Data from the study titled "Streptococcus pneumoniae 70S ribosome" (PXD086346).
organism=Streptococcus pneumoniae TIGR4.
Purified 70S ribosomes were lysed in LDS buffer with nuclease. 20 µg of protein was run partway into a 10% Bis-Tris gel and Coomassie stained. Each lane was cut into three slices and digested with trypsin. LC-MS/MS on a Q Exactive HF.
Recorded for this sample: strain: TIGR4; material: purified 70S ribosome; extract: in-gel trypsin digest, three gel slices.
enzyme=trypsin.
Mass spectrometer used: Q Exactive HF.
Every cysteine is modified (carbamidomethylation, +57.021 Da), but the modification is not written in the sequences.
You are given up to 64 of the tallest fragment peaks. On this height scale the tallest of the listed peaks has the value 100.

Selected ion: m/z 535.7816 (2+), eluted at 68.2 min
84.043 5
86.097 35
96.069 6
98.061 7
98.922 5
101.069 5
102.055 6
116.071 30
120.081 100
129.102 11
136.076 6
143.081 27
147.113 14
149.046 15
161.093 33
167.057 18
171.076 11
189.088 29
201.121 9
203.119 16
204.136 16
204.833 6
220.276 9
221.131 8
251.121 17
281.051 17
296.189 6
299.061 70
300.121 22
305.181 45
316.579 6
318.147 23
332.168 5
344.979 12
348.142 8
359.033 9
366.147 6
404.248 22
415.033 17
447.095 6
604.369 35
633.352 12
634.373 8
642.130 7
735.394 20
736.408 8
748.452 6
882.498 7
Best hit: STFMSIVTGK
Match confidence: high, 99%
Mods: none
Theoretical neutral mass: 1069.5478 Da
Precursor error: +0.8 ppm
Share of listed intensity explained: 50%
Backbone bonds with an ion: 7 of 9
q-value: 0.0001
From protein: ABC transporter, ATP-binding protein (SP_0770, A0A0H2UPF2)
Protein positions: 43-52
Order taken from the database: S1-T2, S5-I6
Annotated peaks: 86.10 is immonium L/I, 120.08 is immonium F, 129.10 is y1-H2O, 147.11 is y1, 161.09 is a2, 171.08 is b2-H2O, 189.09 is b2, 204.14 is y2, 305.18 is y3, 318.15 is b3-H2O, 332.17 is MSI internal, 348.14 is FMS-H2O internal, 366.15 is FMS internal, 404.25 is y4, 604.37 is y6, 735.39 is y7